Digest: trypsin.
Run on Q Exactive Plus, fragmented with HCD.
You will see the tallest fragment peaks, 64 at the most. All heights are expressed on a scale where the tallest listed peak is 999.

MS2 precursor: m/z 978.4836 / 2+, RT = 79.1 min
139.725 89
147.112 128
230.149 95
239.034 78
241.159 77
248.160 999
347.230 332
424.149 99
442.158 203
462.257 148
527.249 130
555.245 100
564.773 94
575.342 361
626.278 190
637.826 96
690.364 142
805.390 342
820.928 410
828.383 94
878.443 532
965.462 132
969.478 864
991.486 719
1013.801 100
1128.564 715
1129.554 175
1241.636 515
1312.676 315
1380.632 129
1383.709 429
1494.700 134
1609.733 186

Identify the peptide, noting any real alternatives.
EADGSIAALHSVN[Deamidated]DLDVTK [very strong, 99%]

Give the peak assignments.
147.112 [y1]; 230.149 [y2-H2O]; 248.160 [y2]; 347.230 [y3]; 442.158 [b5-H2O]; 462.257 [y4]; 555.245 [b6-H2O]; 564.773 [y10(2+)]; 575.342 [y5]; 626.278 [b7-H2O]; 690.364 [y6]; 805.390 [y7]; 820.928 [y16(2+)]; 878.443 [y17(2+)]; 965.462 [b10]; 969.478 [precursor-H2O(2+)]; 991.486 [y9]; 1128.564 [y10]; 1241.636 [y11]; 1312.676 [y12]; 1383.709 [y13]; 1494.700 [b15]; 1609.733 [b16]

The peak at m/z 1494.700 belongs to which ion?
The peak at m/z 1494.700 is assigned to b15, which represents the first 15 residues (EADGSIAALHSVNDL), charge 1+.

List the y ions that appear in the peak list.
y1, y2, y3, y4, y5, y6, y7, y9, y10, y11, y12, y13, y16 and y17.

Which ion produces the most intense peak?
m/z: 248.160 | Ion: y2 | Description: the last 2 residues (TK), charge 1+

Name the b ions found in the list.
b10, b15 and b16.